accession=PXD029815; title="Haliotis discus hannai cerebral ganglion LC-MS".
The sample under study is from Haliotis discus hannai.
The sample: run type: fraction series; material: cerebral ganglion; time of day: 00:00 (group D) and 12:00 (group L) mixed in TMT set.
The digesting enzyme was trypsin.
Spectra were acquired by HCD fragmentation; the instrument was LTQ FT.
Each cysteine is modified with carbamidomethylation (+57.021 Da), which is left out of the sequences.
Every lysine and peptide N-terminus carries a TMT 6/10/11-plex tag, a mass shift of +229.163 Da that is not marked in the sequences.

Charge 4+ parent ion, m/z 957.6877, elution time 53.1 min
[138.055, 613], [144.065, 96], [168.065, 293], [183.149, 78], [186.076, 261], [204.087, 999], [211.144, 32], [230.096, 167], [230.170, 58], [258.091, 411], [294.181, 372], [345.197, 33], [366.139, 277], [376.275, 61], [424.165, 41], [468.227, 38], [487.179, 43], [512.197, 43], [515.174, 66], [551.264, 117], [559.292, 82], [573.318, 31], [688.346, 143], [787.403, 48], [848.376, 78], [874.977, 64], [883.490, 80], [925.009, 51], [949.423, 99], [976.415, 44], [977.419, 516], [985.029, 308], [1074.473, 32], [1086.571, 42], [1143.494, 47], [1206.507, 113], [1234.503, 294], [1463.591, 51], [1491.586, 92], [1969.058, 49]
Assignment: DVDVELFNQTK, glycosylated (about 2061 Da of glycan, composition uncertain), taking the precursor as the M+1 isotope peak
Est. probability: 90%
Measured neutral mass: 3826.722 Da
Marked peaks:
m/z 204.087: HexNAc
m/z 138.055: HexNAc fragment
m/z 985.029: Y1++
m/z 168.065: HexNAc-2H2O
m/z 366.139: HexHexNAc
m/z 186.076: HexNAc-H2O
m/z 144.065: HexNAc fragment
m/z 559.292: b3+
m/z 883.490: Y0++
m/z 376.275: y1+
m/z 230.170: whole tag
m/z 1969.058: Y1+
m/z 787.403: b5+
m/z 512.197: HexHexNAcFuc
m/z 1086.571: Y2++
m/z 345.197: b1+